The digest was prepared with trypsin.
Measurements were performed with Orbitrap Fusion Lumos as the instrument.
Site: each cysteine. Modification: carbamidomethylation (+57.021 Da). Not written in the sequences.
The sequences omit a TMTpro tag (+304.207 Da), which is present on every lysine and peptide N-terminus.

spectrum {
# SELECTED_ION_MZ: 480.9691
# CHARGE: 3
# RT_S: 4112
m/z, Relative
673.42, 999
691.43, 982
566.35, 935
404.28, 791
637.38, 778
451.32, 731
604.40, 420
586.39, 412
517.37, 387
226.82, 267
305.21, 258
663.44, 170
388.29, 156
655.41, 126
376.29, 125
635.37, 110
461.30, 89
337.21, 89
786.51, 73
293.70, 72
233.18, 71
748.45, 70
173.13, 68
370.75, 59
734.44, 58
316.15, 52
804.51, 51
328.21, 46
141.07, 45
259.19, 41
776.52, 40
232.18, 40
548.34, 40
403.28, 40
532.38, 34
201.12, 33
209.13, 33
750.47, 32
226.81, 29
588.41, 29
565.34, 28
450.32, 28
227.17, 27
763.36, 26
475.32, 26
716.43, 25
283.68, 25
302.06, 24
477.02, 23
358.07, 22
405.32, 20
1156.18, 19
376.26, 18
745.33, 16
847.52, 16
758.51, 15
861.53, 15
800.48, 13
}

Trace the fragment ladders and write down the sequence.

A precursor at m/z 480.9691 with charge 3+ means a neutral mass of 1439.885 Da.

From the C-terminus, the y series, with water plus one proton (19.018) as its origin:
y1 451.32: +432.30 = K(+304.21)
y2 566.35: +115.03 = D
y3 637.38: +71.03 = A
y4 750.47: +113.09 = L/I
Beyond the last y ion, up to the whole peptide (MH+): 690.42 = a stretch that the mass alone does not identify

b ions: N-terminus first, starting mass one proton (1.007):
b1 404.28: +403.27 = V with the terminal +304.21
b2 517.37: +113.09 = L/I
b3 604.40: +87.03 = S
b4 691.43: +87.03 = S
b5 804.51: +113.08 = L/I
Last b ion to MH+ minus water: 618.37 = perhaps K(+304.21) + W (order unknown)

VLSSIADK is the matched peptide, and its calculated mass is 1439.884 Da. Telling L from I takes more than these masses.

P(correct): 99%
What each peak is:
173.13 internal-LS-CO
201.12 internal-LS
283.68 y2 2+
305.21 intact tag
376.29 a1
404.28 b1
451.32 y1
517.37 b2
548.34 y2-H2O
566.35 y2
586.39 b3-H2O
604.40 b3
637.38 y3
663.44 a4
673.42 b4-H2O
691.43 b4
750.47 y4
776.52 a5
786.51 b5-H2O
804.51 b5